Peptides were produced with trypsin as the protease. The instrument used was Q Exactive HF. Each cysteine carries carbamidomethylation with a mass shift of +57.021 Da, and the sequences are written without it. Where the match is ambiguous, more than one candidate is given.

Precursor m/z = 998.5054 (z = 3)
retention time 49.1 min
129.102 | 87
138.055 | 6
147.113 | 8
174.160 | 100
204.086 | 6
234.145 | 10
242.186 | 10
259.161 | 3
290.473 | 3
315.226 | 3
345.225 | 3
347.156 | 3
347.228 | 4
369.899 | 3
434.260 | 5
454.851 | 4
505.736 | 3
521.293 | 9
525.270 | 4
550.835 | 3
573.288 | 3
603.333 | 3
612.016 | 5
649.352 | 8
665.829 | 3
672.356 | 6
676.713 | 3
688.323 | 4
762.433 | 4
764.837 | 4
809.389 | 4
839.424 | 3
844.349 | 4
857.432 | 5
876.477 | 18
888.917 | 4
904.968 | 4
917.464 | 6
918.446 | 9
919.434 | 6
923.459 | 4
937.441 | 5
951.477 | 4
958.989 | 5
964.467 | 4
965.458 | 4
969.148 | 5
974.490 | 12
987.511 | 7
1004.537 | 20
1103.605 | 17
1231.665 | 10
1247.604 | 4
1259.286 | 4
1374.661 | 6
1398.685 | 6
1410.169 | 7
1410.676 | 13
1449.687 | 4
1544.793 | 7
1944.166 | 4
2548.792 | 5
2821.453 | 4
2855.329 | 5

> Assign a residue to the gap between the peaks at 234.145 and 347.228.
The peaks are 113.083 apart, matching leucine or isoleucine (L/I) with residue mass 113.084.

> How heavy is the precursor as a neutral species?
Neutral mass = 3 × (m/z − 1.00728) = 2992.494 Da.

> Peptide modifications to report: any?
No, nothing to report.

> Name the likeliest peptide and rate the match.
ESLKDVGQSTTTTTNAQQVQNLQSSLSK - 0.99

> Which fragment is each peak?
129.102  y1-H2O
1004.537  y9
876.477  y8
1103.605  y10
1231.665  y11
234.145  y2
521.293  y5
147.113  y1
649.352  y6
1544.793  y14
987.511  y9-NH3
672.356  b6
857.432  b8
434.260  y4
937.441  b18-NH3++
762.433  y7
347.228  y3
809.389  b16-NH3++
1247.604  b12
573.288  b5
839.424  b8-H2O
665.829  b13-H2O++

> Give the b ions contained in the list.
b5, b6, b8 and b12.

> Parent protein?
YhgE/Pip family protein (JH395_03215, A0AAX1KB17, Lactiplantibacillus plantarum), residues 631 to 658; it is shared, with other genes numbering 1.

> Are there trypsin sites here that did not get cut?
1; cleavage was missed after K4.